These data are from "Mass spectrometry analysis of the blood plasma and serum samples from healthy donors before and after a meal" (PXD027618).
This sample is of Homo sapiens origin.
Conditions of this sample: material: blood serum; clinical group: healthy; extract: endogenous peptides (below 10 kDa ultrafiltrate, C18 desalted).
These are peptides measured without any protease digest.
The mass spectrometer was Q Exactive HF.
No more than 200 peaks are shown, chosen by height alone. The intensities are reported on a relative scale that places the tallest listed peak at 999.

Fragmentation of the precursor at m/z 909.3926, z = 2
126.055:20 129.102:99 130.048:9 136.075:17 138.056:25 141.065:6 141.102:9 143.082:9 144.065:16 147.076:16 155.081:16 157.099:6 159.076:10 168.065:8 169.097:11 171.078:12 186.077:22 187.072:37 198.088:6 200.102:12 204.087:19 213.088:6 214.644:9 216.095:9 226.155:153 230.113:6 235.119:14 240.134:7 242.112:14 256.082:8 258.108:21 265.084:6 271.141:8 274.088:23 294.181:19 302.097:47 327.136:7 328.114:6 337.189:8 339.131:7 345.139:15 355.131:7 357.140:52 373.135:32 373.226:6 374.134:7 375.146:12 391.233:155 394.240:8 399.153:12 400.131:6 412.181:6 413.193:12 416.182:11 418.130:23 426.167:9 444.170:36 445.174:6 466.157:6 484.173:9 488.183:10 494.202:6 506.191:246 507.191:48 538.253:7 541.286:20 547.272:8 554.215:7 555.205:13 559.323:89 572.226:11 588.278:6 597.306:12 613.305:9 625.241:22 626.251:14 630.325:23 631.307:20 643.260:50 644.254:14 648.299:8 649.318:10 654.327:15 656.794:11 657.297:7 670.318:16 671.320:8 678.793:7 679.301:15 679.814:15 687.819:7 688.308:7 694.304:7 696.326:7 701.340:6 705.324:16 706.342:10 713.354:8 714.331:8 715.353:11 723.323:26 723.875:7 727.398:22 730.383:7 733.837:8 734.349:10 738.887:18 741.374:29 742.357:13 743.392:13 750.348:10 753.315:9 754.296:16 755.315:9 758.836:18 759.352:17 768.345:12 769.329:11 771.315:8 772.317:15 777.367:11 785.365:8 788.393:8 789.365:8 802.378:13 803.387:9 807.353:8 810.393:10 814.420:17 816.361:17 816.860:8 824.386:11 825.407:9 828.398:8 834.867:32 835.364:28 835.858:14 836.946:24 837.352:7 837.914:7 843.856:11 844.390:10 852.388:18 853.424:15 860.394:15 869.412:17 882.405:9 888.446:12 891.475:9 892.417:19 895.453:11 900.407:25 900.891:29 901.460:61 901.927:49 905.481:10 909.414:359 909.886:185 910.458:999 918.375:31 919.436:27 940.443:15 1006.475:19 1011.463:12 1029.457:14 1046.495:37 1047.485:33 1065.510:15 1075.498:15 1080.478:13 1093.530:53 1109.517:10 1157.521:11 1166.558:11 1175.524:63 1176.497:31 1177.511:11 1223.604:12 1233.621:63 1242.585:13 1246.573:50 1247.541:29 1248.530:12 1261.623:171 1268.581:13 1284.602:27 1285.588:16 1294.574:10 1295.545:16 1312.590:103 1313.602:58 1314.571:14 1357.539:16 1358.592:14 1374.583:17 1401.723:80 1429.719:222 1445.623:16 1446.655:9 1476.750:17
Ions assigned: y2 +DM = 265.08; y5 +PGS = 506.19; y7 +QH = 771.32; y8 +F = 918.38; y11 +AEK = 1246.57; y12 +Q = 1374.58; y12++ = 687.82; y13 +A = 1445.62; y13++ = 723.32; y14++ +A = 758.84; y15++ +D = 816.36; b2 +GE = 187.07; b3 +D = 302.10; b4 +A = 373.14; b5 +A = 444.17; b6 +Q = 572.23; b7 +A = 643.26; b8 +E = 772.32; b9 +K = 900.41; b10 +F = 1047.49; b11 +Q = 1175.52; b11++ = 588.28; b12 +H = 1312.59; b12++ = 656.79; b13++ +P = 705.32; b14++ +G = 733.84; b16++ +SD = 834.87; y5-H2O = 488.18; y6-H2O = 625.24; y12-H2O++ = 678.79; y12-NH3++ = 679.30; y13-H2O++ = 714.33; y15-H2O++ = 807.35; b4-H2O = 355.13; b5-H2O = 426.17; b6-H2O = 554.22; b6-NH3 = 555.21; b8-H2O = 754.30; b9-H2O = 882.41; b10-H2O = 1029.46; b11-H2O = 1157.52; b12-H2O = 1294.57; b12-NH3 = 1295.55; b13-H2O++ = 696.33; b15-H2O++ = 768.35; a2 = 159.08; a4 = 345.14; a12 = 1284.60; parent-NH3++ = 900.89; internal PGS = 242.11; internal DAA = 258.11; internal AAQ = 271.14; internal PGSD = 357.14; internal FQH = 413.19; internal KFQH = 541.29; b5 isotope = 445.17; y5 isotope = 507.19; b12++ isotope = 657.30; y15++ isotope = 816.86; b16++ isotope = 835.36; b16++ 2nd isotope = 835.86; b12 isotope = 1313.60
Best hit: GEDAAQAEKFQHPGSDM, 99%
Elemental formula: C75H112N22O29S; Share of listed intensity explained: 26%; Bonds covered: 15 of 16; Protein match: Caveolae-associated protein 2 (CAVIN2, O95810); Species: Homo sapiens